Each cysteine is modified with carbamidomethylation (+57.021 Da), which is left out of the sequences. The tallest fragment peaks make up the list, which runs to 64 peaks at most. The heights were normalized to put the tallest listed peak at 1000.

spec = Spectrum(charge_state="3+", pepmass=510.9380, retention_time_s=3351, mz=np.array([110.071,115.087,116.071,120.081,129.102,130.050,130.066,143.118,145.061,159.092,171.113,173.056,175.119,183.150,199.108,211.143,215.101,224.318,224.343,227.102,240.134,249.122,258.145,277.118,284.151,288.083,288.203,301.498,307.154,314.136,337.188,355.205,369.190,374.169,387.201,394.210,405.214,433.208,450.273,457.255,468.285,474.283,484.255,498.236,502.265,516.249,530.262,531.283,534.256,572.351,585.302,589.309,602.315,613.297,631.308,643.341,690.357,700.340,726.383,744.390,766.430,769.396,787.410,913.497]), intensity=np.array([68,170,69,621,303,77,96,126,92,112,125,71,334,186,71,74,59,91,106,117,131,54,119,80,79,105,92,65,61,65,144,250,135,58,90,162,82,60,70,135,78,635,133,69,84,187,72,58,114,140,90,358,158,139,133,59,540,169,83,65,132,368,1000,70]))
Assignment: EKFEPLPTDWLR (prob. 99%)
Mass error: +2.8 ppm | Cleavages seen: 10 of 11 | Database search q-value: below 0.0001
Assigned peaks:
| m/z | ion |
|---|---|
| 120.081 | imm(F) |
| 159.092 | imm(W) |
| 171.113 | int. PT-CO |
| 175.119 | y1 |
| 183.150 | int. PL-CO |
| 199.108 | int. PT |
| 211.143 | int. PL |
| 227.102 | int. EP |
| 240.134 | b2-H2O |
| 249.122 | int. FE-CO |
| 258.145 | b2 |
| 277.118 | int. FE |
| 288.203 | y2 |
| 307.154 | b5-H2O++ |
| 314.136 | int. PTD |
| 374.169 | int. FEP |
| 387.201 | b3-H2O |
| 394.210 | y6++ |
| 405.214 | b3 |
| 457.255 | y3-NH3 |
| 474.283 | y3 |
| 502.265 | int. KFEP |
| 516.249 | b4-H2O |
| 534.256 | b4 |
| 589.309 | y4 |
| 613.297 | b5-H2O |
| 631.308 | b5 |
| 690.357 | y5 |
| 726.383 | b6-H2O |
| 744.390 | b6 |
| 769.396 | y6-H2O |
| 787.410 | y6 |
Likely co-fragmented peptide: DGDALFFGHGLNIR (3+, m/z 511.26): b2 173.056, b3 288.083, y5 572.351, y7 766.430, y8 913.497

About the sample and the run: The specimen is from Streptomyces peucetius subsp. caesius. Proteolysis was carried out with trypsin. The spectra come from Q Exactive HF, and fragmentation was by HCD.